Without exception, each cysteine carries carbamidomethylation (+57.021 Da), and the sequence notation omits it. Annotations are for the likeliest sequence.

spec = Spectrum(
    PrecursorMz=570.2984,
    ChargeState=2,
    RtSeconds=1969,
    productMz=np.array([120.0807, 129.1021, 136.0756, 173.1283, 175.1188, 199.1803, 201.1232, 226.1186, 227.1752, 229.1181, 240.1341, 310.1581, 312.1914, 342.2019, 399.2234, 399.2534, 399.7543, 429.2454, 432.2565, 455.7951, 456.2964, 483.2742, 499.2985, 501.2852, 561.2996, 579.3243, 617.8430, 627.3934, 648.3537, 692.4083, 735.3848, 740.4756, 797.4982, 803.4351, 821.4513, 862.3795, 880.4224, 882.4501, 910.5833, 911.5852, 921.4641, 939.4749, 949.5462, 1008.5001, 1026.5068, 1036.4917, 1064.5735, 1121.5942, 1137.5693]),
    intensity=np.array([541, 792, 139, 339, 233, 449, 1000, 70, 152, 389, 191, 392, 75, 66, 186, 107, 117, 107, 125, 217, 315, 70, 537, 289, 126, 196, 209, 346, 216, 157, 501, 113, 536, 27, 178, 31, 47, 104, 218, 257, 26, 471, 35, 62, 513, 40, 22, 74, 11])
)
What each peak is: b_2 at 201.1232; y_1-H2O at 129.1021; Imm-F at 120.0807; y_7 at 1026.5068; y_4 at 735.3848; y_6 at 939.4749; a_2 at 173.1283; y_2 at 501.2852; y_3 at 648.3537; b_3-H2O at 240.1341; prec-H2O++ at 561.2996; y_5 at 882.4501; y_2-H2O at 483.2742; y_7-H2O at 1008.5001; y_6-H2O at 921.4641
Best candidate: LSGFSFK[+226.0776]K, probability 90%
Modified residues: biotinylation on K7
Elemental formula: C54H82N12O13S
Bond coverage: 6 of 7
Protein match: Myristoylated alanine-rich C-kinase substrate (MARCKS, P29966)
Residues: 166-173
Species: Homo sapiens
Neutral mass: 1138.582 Da
Stretches of unproven order: K7-K8

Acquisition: In terms of species, the sample is from Homo sapiens. The study asks how cells balance plasma membrane budding and late endosome fusion in extracellular vesicle release, following up a CRISPRa screen that identified MARCKSL1 as a regulator of CD63 surface display. These runs are gel bands from TurboID proximity biotinylation pull-downs used to find MARCKSL1 interaction partners in human cells. Proteins were cut into peptides with trypsin. Peptides were fragmented with HCD.